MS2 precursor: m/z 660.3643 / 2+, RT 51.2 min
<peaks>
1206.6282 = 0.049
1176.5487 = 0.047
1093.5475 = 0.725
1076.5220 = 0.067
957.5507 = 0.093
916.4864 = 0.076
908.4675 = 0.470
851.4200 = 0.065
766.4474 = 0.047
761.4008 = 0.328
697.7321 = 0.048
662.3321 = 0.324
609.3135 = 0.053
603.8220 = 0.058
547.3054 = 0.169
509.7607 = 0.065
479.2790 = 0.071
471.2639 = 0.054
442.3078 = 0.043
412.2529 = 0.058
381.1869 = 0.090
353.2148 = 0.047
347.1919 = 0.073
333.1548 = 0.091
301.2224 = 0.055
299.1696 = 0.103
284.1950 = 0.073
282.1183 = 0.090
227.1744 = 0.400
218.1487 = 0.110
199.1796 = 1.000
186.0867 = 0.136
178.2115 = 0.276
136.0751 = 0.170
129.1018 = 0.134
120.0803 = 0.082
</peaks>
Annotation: 120.08 (F immonium) | 129.10 (y1-H2O) | 186.09 (internal-GQ) | 199.18 (a2) | 218.15 (y2) | 227.17 (b2) | 284.20 (b3) | 299.17 (internal-LGQ) | 333.15 (internal-GQF) | 347.19 (y3) | 412.25 (b4) | 509.76 (y9-H2O^2+) | 547.31 (y5) | 603.82 (y11^2+) | 662.33 (y6) | 761.40 (y7) | 908.47 (y8) | 1076.52 (y10-NH3) | 1093.55 (y10) | 1206.63 (y11)
Match: LLGQFVDSLEAK
Match probability: 99%
Not ruled out: none
Mods: none
Monoisotopic mass: 1318.7133 Da
Precursor mass error: +0.6 ppm
Share of listed intensity explained: 77%
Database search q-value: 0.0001
Species: Mycolicibacterium smegmatis
Observed mass: 1318.714 Da

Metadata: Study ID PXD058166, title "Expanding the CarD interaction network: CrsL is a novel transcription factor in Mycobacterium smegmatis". In terms of species, the sample is from Mycolicibacterium smegmatis. FLAG pull-downs were used to find interaction partners of the essential transcription factor CarD and of ApeB in Mycobacterium smegmatis. Eluates from CarD-FLAG, ApeB-FLAG and untagged wild-type strains were analysed at exponential and stationary growth phase, one run each. The sample: material: cells; genotype: ApeB-FLAG; treatment: anhydrotetracycline induction; dose: 10 ng/mL anhydrotetracycline; time: stationary phase (24 h); medium: Middlebrook 7H9 with 0.2% glycerol and 0.05% Tween 80; extract: anti-FLAG immunoprecipitation eluate. Protein digestion was performed with trypsin. Instrument: Orbitrap Fusion Lumos; fragmentation: HCD.